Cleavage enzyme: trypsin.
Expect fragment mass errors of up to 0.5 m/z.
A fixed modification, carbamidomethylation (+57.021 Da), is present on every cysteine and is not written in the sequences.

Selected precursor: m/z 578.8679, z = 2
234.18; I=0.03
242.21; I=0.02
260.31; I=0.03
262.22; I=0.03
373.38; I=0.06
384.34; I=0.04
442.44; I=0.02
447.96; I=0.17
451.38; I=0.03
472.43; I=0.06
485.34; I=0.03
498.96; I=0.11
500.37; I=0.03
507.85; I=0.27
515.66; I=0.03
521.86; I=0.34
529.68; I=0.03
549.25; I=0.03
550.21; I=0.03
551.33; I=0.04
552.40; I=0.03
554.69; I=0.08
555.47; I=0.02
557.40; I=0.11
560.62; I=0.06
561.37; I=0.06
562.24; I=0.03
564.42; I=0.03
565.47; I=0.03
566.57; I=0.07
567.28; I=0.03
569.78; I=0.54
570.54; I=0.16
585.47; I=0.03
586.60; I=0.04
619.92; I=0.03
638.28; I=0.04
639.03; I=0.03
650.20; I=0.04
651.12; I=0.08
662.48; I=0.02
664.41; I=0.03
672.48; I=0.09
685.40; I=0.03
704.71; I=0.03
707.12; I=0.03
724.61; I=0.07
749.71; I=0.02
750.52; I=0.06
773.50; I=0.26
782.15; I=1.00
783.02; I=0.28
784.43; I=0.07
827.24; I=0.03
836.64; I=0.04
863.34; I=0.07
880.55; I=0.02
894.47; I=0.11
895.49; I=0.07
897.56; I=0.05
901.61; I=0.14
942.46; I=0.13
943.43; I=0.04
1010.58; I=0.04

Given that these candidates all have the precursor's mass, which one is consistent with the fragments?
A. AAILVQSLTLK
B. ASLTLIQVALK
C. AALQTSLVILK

AALQTSLVILK (C). Tally of matched b and y ions: 7 for A, 5 for B and 15 for C.

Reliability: high, 99%
Peak labels: 242.21 [y_2-H2O] | 260.31 [y_2] | 373.38 [y_3] | 384.34 [b_4] | 472.43 [y_4] | 485.34 [b_5] | 498.96 [y_9-H2O++] | 507.85 [y_9++] | 569.78 [precursor-H2O++] | 585.47 [y_5] | 672.48 [y_6] | 685.40 [b_7] | 773.50 [y_7] | 784.43 [b_8] | 880.55 [b_9-NH3] | 897.56 [b_9] | 901.61 [y_8] | 1010.58 [b_10]